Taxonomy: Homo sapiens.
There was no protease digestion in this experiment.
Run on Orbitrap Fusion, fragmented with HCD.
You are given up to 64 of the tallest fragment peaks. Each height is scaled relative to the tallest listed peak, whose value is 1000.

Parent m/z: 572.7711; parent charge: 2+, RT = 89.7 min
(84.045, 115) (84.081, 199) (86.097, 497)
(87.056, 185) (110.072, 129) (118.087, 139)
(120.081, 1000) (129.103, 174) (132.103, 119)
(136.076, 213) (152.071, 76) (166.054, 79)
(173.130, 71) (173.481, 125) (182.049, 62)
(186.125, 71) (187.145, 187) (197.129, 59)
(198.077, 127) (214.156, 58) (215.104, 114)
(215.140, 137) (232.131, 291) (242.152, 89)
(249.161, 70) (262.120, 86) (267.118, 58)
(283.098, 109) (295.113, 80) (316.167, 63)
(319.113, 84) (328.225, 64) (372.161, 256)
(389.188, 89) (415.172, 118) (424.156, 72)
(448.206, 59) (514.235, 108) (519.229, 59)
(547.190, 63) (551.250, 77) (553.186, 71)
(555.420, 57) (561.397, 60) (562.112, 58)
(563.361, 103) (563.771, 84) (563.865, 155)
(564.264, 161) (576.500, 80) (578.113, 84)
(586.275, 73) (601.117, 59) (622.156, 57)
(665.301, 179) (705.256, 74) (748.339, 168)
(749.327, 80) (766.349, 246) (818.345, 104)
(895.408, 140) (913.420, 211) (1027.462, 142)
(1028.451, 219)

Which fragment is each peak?
118.087 -> y(1), 232.131 -> y(2), 242.152 -> b(2), 389.188 -> b(3), 665.301 -> b(5), 766.349 -> b(6), 913.420 -> b(7), 1027.462 -> b(8), 215.104 -> y(2)-NH3, 372.161 -> b(3)-NH3, 519.229 -> b(4)-NH3, 748.339 -> b(6)-H2O, 749.327 -> b(6)-NH3, 895.408 -> b(7)-H2O, 214.156 -> a(2), 563.771 -> parent-H2O²⁺, 564.264 -> parent-NH3²⁺, 262.120 -> internal-FN, 267.118 -> internal-M[+15.9949]F-CO, 295.113 -> internal-M[+15.9949]F, 424.156 -> internal-M[+15.9949]FE, 84.045 -> immonium E-H2O, 86.097 -> immonium L/I, 87.056 -> immonium N, 120.081 -> immonium F

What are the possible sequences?
  QIM[+15.9949]FETFNV	99%

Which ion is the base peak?
The ion immonium F gives the peak at m/z 120.081; it corresponds to the immonium ion of phenylalanine.

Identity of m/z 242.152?
Peak m/z 242.152 -> b(2): the first 2 residues (QI), charge 1+.